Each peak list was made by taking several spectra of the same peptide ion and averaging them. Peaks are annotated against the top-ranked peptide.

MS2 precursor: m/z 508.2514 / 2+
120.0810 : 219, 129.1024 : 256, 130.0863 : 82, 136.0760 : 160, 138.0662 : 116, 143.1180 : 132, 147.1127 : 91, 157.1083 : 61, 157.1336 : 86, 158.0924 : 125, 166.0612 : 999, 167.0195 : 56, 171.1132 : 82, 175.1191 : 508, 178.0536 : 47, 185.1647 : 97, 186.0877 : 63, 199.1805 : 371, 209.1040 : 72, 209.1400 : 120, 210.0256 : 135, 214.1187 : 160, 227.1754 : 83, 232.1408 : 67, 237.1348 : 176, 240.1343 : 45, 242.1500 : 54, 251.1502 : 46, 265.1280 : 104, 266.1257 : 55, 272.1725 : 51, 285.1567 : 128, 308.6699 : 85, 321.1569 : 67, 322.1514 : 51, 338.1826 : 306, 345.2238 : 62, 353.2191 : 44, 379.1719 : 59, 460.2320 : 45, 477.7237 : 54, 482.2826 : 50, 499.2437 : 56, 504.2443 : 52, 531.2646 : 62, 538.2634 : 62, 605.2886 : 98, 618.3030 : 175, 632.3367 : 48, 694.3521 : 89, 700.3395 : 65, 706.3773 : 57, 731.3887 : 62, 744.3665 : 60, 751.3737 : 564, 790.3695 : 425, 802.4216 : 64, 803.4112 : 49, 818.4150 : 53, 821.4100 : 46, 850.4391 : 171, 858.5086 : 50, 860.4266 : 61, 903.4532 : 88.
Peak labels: 175.1191 (y(1) +R), 338.1826 (y(2) +Y), 538.2634 (y(4) +AE), 694.3521 (y(6) +GV), 751.3737 (y(7) +G), 850.4391 (y(8) +V), 166.0612 (b(1) +(fo)-H), 265.1280 (b(2) +V), 322.1514 (b(3) +G), 379.1719 (b(4) +G), 157.1083 (y(1)-H2O), 158.0924 (y(1)-NH3), 321.1569 (y(2)-NH3), 460.2320 (b(5)-H2O), 531.2646 (b(6)-H2O), 138.0662 (a(1)), 237.1348 (a(2)), 499.2437 (precursor-H2O++), 143.1180 (VA-CO internal), 171.1132 (VA internal), 214.1187 (VGG internal), 285.1567 (GGVA internal), 136.0760 (imm. Y)
Top candidate: (fo)-HVGGVAEYR - firm
Modified residues: formylation on the N-terminus | Elemental formula: C44H66N14O14 | Calculated mass: 1014.4883 Da | Explained intensity: 53% | Bonds covered: 7 of 8 | Stretches of unproven order: A6-E7

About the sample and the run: Sampled organism(s): Escherichia coli. Ion dissociation was performed by HCD.